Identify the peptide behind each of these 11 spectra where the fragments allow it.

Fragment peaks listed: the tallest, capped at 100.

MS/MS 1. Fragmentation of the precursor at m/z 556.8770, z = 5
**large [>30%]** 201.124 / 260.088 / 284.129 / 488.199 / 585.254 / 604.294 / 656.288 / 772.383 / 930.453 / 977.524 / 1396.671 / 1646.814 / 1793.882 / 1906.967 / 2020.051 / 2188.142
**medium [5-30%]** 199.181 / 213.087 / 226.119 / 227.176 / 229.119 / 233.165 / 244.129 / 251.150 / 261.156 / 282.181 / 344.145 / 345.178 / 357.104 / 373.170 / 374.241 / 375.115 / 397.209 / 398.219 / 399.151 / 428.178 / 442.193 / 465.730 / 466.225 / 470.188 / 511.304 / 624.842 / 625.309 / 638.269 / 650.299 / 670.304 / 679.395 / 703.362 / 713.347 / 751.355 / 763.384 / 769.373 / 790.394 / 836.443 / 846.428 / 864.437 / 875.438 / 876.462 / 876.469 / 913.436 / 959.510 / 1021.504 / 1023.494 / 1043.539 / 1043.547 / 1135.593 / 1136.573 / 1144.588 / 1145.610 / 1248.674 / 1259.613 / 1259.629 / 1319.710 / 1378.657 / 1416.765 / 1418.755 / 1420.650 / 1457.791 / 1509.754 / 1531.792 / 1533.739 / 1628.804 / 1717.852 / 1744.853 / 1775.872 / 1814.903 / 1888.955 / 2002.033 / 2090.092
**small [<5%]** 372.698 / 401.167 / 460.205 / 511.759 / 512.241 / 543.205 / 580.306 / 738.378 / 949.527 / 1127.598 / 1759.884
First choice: SGDIDPAIIFHLHDTLGM(+57.02)SVDDINK
P(correct): 40%
Other possibilities: SGDIDPAIIFHLH(+57.02)DTLGMSVDDINK - 10%; SGDIDPAIIFHLHD(+57.02)TLGMSVDDINK - 10%; SGDIDPAIIFH(+57.02)LHDTLGMSVDDINK - 5%; something unlisted - 35%
Too few site-determining ions to place the modification firmly.
Precursor neutral mass: 2779.349 Da
Fragment ions, assuming the first: 244.129: y2-17, 260.088: b3, 261.156: y2, 282.181: int. PAI, 344.145: int. DID, 345.178: a4, 373.170: b4, 374.241: y3, 397.209: int. IDPA, 398.219: int. IFH, 401.167: int. GDID, 460.205: a5, 470.188: b5-18, 488.199: b5, 511.304: int. IIFH, 585.254: b6, 604.294: y5, 625.309: y11^2+, 656.288: b7, 679.395: int. PAIIFH, 703.362: y6, 751.355: y13^2+, 769.373: b8, 772.383: y7-18, 790.394: y7

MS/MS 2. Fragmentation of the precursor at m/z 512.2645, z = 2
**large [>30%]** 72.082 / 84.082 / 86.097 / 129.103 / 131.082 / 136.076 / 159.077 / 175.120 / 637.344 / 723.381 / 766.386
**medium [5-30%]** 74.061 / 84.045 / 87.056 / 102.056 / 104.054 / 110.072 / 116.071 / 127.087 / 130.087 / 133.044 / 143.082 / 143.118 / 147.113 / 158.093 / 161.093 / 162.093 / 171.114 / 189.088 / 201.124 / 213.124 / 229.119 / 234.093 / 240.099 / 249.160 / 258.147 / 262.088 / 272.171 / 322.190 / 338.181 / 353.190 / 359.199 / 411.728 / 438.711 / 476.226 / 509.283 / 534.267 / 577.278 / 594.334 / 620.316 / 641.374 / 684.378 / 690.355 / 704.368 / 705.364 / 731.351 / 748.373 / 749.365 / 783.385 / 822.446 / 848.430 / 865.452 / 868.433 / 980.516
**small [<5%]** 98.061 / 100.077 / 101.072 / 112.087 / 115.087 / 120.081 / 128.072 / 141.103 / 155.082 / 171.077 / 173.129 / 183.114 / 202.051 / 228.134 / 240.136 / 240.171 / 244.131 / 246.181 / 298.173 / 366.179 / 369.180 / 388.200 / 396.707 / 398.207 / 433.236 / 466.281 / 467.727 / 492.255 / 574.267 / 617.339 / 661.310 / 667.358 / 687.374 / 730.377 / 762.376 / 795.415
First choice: SAVEQK(+43.01)YR
P(correct): 90%
Other possibilities: -
Modifications: carbamylation on K6
Bonds covered: 6 of 7
Precursor neutral mass: 1022.514 Da
Fragment ions: 72.082: imm. V, 84.045: imm. E-18, 101.072: imm. Q, 102.056: imm. E, 112.087: imm. R-17, 131.082: a2, 136.076: imm. Y, 158.093: y1-17, 159.077: b2, 175.120: y1, 240.136: b3-18, 258.147: b3, 338.181: y2, 369.180: b4-18, 433.236: y6^2+, 492.255: y3-17, 509.283: y3, 620.316: y4-17, 637.344: y4, 748.373: y5-18, 749.365: y5-17, 766.386: y5, 848.430: y6-17, 865.452: y6

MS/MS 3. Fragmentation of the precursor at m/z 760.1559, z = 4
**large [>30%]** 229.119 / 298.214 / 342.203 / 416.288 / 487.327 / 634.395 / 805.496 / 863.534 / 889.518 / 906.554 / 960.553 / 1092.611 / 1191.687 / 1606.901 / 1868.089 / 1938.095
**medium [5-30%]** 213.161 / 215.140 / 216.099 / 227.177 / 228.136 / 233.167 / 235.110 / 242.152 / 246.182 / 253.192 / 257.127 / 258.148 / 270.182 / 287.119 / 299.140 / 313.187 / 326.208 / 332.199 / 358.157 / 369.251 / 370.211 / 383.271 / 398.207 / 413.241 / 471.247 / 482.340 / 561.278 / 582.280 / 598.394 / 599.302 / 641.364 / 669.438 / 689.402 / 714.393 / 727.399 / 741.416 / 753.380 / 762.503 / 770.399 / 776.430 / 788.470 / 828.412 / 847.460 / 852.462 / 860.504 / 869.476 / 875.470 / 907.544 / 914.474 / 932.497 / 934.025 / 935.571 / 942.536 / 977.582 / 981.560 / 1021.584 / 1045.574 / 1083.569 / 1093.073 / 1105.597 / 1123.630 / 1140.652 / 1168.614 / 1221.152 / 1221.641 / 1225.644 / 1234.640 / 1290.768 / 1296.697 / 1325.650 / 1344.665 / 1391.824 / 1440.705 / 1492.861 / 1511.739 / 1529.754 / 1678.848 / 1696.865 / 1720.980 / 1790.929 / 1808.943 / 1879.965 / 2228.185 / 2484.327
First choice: ALLAGQSGISLIDHFDTSAYATK(+43.01)FAGLVK
P(correct): 40%
Other possibilities: something unlisted - 60%
Precursor neutral mass: 3036.594 Da
Fragment ions: 242.152: int. LAG, 246.182: y2, 257.127: int. AGQ, 258.148: int. SGI, 270.182: int. GLV, 298.214: b3, 342.203: int. LID, 369.251: b4, 370.211: int. LAGQ, 416.288: y4, 487.327: y5, 634.395: y6, 641.364: b7, 788.470: y7-17, 805.496: y7, 889.518: y8-17, 960.553: y9-17, 977.582: y9, 1123.630: y10-17, 1140.652: y10, 1879.965: b19-18

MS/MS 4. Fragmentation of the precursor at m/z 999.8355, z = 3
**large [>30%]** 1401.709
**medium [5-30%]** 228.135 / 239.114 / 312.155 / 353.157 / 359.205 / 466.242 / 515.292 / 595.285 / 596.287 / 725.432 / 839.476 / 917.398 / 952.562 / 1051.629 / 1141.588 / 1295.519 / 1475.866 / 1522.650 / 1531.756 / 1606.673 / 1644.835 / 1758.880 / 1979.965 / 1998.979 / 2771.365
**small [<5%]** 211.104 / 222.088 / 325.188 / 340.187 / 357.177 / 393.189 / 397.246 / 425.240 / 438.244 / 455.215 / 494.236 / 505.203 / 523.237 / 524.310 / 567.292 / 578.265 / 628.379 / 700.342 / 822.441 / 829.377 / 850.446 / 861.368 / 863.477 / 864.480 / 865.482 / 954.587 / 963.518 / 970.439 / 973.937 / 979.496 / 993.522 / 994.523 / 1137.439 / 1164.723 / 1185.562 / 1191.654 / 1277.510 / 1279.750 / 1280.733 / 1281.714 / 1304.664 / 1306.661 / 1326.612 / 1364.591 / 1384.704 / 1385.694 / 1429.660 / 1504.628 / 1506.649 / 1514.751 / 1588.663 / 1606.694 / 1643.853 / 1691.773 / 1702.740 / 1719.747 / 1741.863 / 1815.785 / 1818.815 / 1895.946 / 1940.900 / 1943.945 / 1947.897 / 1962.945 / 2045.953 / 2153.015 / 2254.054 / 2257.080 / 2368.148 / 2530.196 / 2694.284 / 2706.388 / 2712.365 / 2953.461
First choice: INPIEDM(+15.99)PHDAN(+0.98)GTPVDIVLNPLGVPSR
P(correct): 95%
Other possibilities: -
Modifications: oxidation on M7 and deamidation on N12
Bonds covered: 14 of 27
Precursor neutral mass: 2996.485 Da
Fragment ions: 228.135: b2, 312.155: int. PVD, 325.188: b3, 340.187: int. PIE, 359.205: y3, 425.240: int. PVDI, 455.215: int. PIED, 515.292: y5, 524.310: int. PVDIV, 628.379: y6, 725.432: y7, 822.441: y8-17, 829.377: b7, 839.476: y8, 917.398: b17^2+, 952.562: y9, 973.937: b18^2+, 1051.629: y10, 1164.723: y11, 1185.562: b22^2+, 1279.750: y12, 1364.591: b12, 1385.694: y26^2+, 1475.866: y14, 1504.628: b14-18, 1522.650: b14, 1815.785: b17-18, 2045.953: b19, 2706.388: y26-64

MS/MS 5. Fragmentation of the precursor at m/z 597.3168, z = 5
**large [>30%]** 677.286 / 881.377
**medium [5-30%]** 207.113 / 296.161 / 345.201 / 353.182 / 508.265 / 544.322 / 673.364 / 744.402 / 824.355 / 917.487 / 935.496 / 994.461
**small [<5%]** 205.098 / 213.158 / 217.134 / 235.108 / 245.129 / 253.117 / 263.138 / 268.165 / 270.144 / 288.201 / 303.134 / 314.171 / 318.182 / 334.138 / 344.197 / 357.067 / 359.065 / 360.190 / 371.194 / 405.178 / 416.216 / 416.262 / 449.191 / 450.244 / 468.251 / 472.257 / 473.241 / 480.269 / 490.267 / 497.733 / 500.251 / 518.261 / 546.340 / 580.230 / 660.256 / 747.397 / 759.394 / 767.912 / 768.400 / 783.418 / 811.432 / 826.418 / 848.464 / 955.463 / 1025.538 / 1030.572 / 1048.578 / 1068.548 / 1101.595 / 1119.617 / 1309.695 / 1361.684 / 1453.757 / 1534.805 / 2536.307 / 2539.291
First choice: AYIVSQGHLIAHGTPQQILEDEHVK(+43.01)R
P(correct): 35%
Other possibilities: something unlisted - 65%
Precursor neutral mass: 2981.548 Da
Fragment ions: 207.113: a2, 235.108: b2, 759.394: y12-17^2+, 767.912: y12^2+, 826.418: y6, 955.463: y7, 1068.548: y8, 1309.695: y10, 1534.805: y12, 2536.307: y22

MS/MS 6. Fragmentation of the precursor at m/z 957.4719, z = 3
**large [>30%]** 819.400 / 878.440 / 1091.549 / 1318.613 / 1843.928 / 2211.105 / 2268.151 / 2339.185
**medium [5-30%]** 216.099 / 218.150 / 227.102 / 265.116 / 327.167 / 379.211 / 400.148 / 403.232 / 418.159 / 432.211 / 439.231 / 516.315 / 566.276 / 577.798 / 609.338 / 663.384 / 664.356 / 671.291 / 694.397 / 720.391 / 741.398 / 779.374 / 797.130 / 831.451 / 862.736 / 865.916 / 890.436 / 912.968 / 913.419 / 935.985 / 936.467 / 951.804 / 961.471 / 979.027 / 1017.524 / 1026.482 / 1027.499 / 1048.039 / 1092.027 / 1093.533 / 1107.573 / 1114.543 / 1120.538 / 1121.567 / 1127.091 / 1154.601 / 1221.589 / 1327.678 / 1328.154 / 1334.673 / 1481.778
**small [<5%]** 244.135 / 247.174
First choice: TNDSIASSHILALNYDHWHYSVVAR via the M+1 peak
P(correct): 85%
Other possibilities: something unlisted - 15%
Modifications: none
Bonds covered: 11 of 24
Precursor neutral mass: 2869.394 Da (M+1 peak)
Fragment ions: 216.099: b2, 400.148: b4-18, 418.159: b4, 577.798: y9^2+, 671.291: b7-18, 694.397: y6, 831.451: y7, 865.916: y14^2+, 913.419: b9, 1017.524: y8, 1026.482: b10, 1121.567: b11-18, 1154.601: y9, 1327.678: y23^2+, 1843.928: y15, 2268.151: y19, 2339.185: y20

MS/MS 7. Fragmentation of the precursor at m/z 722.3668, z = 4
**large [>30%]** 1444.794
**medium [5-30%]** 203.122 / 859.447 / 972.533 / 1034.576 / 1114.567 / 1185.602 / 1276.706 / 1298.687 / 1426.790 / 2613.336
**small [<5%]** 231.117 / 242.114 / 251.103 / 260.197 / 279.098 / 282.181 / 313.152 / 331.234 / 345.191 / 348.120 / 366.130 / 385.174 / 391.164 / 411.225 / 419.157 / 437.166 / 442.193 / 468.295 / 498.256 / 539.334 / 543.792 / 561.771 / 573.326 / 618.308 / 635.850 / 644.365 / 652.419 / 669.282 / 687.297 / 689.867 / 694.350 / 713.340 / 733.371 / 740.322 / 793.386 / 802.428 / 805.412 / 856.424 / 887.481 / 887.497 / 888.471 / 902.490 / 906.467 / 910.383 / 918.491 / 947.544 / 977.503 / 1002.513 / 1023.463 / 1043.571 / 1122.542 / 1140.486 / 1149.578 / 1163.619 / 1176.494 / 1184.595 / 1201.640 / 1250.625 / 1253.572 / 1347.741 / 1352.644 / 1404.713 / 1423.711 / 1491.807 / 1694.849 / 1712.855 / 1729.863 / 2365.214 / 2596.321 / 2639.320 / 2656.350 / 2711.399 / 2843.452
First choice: MVTFHTNHGDIVIK(+43.01)TFDDKAPETVK
P(correct): 35%
Other possibilities: something unlisted - 65%
Precursor neutral mass: 2885.438 Da
Fragment ions: 203.122: a2, 231.117: b2, 573.326: y5, 644.365: y6, 733.371: b13^2+, 887.481: y8, 1002.513: y9, 1140.486: b10, 1149.578: y10, 1250.625: y11, 1253.572: b11, 1352.644: b12, 1404.713: y12-17, 2639.320: y23-17, 2656.350: y23

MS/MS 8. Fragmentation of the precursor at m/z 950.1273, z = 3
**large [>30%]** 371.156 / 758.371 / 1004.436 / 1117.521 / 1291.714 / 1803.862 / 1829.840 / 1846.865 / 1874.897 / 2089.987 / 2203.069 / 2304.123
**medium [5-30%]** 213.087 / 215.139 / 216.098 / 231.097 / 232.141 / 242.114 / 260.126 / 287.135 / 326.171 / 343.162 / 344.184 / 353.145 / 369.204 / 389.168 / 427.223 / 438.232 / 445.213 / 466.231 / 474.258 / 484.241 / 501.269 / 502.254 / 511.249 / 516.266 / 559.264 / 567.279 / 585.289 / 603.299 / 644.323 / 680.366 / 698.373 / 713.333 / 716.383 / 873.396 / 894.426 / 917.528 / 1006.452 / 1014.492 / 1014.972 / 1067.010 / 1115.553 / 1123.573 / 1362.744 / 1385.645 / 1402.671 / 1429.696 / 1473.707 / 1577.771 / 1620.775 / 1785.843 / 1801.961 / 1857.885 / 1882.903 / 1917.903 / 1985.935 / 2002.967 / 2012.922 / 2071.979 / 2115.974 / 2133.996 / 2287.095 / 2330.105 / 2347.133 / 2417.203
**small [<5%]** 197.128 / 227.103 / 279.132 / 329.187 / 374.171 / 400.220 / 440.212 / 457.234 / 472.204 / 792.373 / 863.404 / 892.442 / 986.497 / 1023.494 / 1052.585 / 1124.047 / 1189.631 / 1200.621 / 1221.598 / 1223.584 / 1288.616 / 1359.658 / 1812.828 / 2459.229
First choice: SATEITLSQAPEFANK(+43.01)IMDNQFHGR
P(correct): 90%
Other possibilities: -
Modifications: carbamylation on K16
Bonds covered: 20 of 24
Taxon: Enterobacter cloacae
Precursor neutral mass: 2847.360 Da
Fragment ions: 197.128: int. IT-18, 213.087: int. TE-18, 215.139: int. IT, 216.098: int. SQ, 227.103: int. PE, 231.097: int. TE, 232.141: y2, 242.114: b3-18, 260.126: b3, 287.135: int. SQA, 326.171: int. TEI-18, 344.184: int. TEI, 369.204: y3, 371.156: b4-18, 374.171: int. PEF, 389.168: b4, 400.220: int. LSQA, 474.258: a5, 484.241: b5-18, 502.254: b5, 516.266: y4, 559.264: y9^2+, 585.289: b6-18, 603.299: b6, 644.323: y5, 698.373: b7-18, 716.383: b7, 758.371: y6, 873.396: y7, 1004.436: y8, 1014.492: y17-18^2+, 1014.972: y17-17^2+, 1023.494: y17^2+, 1067.010: y18^2+, 1117.521: y9, 1221.598: y21-18^2+, 1288.616: y10, 1385.645: y11-17, 1402.671: y11, 1429.696: b14-17, 1473.707: y12, 1620.775: y13, 1829.840: y15-17, 1846.865: y15, 1917.903: y16, 2115.974: y18-17, 2330.105: y20-17, 2347.133: y20

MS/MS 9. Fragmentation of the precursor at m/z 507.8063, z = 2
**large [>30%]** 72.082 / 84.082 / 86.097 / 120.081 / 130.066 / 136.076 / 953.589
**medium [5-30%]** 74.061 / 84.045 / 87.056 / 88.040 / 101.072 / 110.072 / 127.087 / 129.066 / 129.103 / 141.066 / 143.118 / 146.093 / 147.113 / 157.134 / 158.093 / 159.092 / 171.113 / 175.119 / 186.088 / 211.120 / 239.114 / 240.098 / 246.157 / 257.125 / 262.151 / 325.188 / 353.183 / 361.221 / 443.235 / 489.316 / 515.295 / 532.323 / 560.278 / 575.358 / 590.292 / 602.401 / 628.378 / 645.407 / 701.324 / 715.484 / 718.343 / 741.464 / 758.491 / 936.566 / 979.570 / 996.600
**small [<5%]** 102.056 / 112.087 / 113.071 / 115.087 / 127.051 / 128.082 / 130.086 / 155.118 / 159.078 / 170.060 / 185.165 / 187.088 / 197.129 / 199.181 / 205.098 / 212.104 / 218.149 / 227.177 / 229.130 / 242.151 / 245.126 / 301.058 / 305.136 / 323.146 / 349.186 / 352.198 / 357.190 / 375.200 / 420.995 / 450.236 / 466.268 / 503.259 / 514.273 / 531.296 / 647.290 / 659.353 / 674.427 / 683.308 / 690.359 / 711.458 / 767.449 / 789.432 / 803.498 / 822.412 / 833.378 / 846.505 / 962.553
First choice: QQLLK(+43.01)VSR
P(correct): 90%
Other possibilities: -
Modifications: carbamylation on K5
Bonds covered: 6 of 7
Precursor neutral mass: 1013.598 Da
Fragment ions: 72.082: imm. V, 84.045: imm. Q-17, 86.097: imm. L/I, 101.072: a1, 112.087: imm. R-17, 158.093: y1-17, 175.119: y1, 229.130: a2, 239.114: b2-18, 240.098: b2-17, 245.126: y2-17, 257.125: b2, 262.151: y2, 352.198: b3-18, 353.183: b3-17, 361.221: y3, 466.268: b4-17, 515.295: y4-17, 532.323: y4, 628.378: y5-17, 645.407: y5, 741.464: y6-17, 758.491: y6

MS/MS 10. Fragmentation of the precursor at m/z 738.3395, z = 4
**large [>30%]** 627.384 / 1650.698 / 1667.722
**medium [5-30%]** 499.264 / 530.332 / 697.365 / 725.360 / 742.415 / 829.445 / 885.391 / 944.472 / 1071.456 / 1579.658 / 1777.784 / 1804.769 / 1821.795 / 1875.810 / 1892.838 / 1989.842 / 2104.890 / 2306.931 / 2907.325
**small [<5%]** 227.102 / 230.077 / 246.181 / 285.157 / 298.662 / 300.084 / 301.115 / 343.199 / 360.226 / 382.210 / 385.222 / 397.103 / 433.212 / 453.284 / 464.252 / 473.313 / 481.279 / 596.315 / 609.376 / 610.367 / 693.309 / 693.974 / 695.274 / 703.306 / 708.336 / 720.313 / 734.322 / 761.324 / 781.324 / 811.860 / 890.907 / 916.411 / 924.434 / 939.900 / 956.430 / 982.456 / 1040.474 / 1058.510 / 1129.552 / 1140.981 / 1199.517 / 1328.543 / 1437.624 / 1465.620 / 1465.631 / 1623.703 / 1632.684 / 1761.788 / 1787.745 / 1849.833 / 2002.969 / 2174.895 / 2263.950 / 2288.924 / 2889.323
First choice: LRDNPEC(+57.02)ADQEHNAKAN(+0.98)DQDPGLNVK via the M+1 peak
P(correct): 55%
Other possibilities: LRDNPEC(+57.02)ADQEHNAKANDQ(+0.98)DPGLNVK via the M+1 peak - 25%; something unlisted - 20%
Precursor neutral mass: 2949.329 Da (M+1 peak)
Fragment ions, assuming the first: 227.102: int. PE, 230.077: int. DN, 246.181: y2, 285.157: int. GLN, 298.662: b5^2+, 343.199: y3-17, 360.226: y3, 382.210: int. PGLN, 385.222: b3, 473.313: y4, 481.279: int. PGLNV, 499.264: b4, 530.332: y5, 596.315: b5, 627.384: y6, 697.365: a6, 708.336: b6-17, 725.360: b6, 742.415: y7, 781.324: b13-18^2+, 885.391: b7, 916.411: b16-18^2+, 956.430: b8, 1071.456: b9, 1199.517: b10, 1437.624: a12, 1465.620: b12, 1579.658: b13, 1632.684: b14-18, 1650.698: b14, 1849.833: b16

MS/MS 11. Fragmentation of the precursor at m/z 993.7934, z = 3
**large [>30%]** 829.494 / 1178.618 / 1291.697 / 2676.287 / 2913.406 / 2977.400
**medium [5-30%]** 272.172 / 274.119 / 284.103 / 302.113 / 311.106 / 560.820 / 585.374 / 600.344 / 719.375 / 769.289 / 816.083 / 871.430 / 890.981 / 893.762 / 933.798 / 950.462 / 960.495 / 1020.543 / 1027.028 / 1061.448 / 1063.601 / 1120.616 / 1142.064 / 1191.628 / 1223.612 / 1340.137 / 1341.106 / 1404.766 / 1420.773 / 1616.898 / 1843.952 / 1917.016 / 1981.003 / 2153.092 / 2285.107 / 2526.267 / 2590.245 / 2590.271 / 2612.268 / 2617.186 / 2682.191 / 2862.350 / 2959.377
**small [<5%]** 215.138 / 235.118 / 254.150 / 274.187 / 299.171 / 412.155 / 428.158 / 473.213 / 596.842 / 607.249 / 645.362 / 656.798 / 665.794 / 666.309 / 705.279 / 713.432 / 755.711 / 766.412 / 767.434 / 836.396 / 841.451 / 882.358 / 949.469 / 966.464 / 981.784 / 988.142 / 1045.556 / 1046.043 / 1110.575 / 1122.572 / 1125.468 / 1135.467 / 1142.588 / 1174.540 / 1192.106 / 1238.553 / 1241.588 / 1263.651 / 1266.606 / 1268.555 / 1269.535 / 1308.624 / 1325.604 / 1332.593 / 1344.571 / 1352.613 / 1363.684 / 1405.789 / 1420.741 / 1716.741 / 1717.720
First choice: DWSGSYETAHYM(+15.99)LGTAAGPHPFPTIVR via the M+2 peak
P(correct): 90%
Other possibilities: -
Modifications: oxidation on M12
Bonds covered: 13 of 26
Precursor neutral mass: 2978.358 Da (M+2 peak)
Fragment ions: 274.119: a2, 274.187: y2, 284.103: b2-18, 302.113: b2, 428.158: b4-18, 473.213: int. TAHY, 560.820: y10^2+, 585.374: y5, 767.434: y15^2+, 829.494: y7, 1063.601: y9, 1120.616: y10, 1266.606: y23^2+, 1352.613: b25^2+, 1420.773: y14, 1616.898: y16-64, 1843.952: y17, 1917.016: y18-64, 1981.003: y18, 2153.092: y20, 2676.287: y25, 2862.350: y26, 2977.400: p

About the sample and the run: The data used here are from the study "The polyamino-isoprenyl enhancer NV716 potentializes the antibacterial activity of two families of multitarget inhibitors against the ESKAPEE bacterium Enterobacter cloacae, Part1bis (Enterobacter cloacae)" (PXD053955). Taxonomy: Enterobacter cloacae. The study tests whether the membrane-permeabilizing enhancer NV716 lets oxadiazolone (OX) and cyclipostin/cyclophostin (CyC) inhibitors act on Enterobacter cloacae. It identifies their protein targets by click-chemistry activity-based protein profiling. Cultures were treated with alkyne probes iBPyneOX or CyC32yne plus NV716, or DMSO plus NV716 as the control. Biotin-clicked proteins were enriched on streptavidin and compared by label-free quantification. Proteins were cut into peptides with trypsin. Analysis was carried out on Q Exactive Plus. Multiply charged fragments may be listed at their singly charged m/z, since the data were charge-deconvoluted.